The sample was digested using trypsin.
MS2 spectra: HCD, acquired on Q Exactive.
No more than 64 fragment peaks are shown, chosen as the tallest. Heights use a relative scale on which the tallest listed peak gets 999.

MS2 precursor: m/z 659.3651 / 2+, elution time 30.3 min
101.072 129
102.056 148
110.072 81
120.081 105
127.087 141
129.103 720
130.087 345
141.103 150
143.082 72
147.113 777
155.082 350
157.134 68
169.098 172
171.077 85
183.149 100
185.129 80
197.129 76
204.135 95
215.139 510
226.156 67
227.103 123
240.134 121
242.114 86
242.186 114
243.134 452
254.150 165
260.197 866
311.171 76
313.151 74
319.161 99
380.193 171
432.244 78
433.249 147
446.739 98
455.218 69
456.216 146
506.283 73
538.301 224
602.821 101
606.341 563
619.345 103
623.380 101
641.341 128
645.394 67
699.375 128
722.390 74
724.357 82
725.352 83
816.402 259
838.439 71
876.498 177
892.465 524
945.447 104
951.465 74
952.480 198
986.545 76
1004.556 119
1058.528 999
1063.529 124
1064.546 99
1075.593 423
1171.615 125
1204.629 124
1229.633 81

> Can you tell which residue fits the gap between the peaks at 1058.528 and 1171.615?
The gap comes to 113.087. The residue that fits is leucine or isoleucine (L/I), residue mass 113.084.

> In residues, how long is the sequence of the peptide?
It contains 11 residues.

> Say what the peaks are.
y1 +K = 147.113, y2 +L = 260.197, y5 +PFD = 619.345, y7 +TR = 876.498, y8 +Q = 1004.556, y9 +A = 1075.593, y9++ = 538.301, y10 +E = 1204.629, y10++ = 602.821, b2 +LE = 243.134, b6 = 699.375, b9 +PFD = 1058.528, b10 +L = 1171.615, y1-H2O = 129.103, y1-NH3 = 130.087, y2-H2O = 242.186, y8-H2O = 986.545, a2 = 215.139, Imm-Q = 101.072, Imm-E = 102.056, Imm-F = 120.081

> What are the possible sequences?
{"LEAQTRPFDLK": 0.99}

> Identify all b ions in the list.
b2, b6, b9 and b10.

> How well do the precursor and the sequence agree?
With a calculated m/z of 659.3617, the error comes to +5.2 ppm.

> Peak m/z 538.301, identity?
m/z 538.301 = y9++; the last 9 residues (AQTRPFDLK), charge 2+.

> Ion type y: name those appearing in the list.
y1, y2, y5, y7, y8, y9 and y10.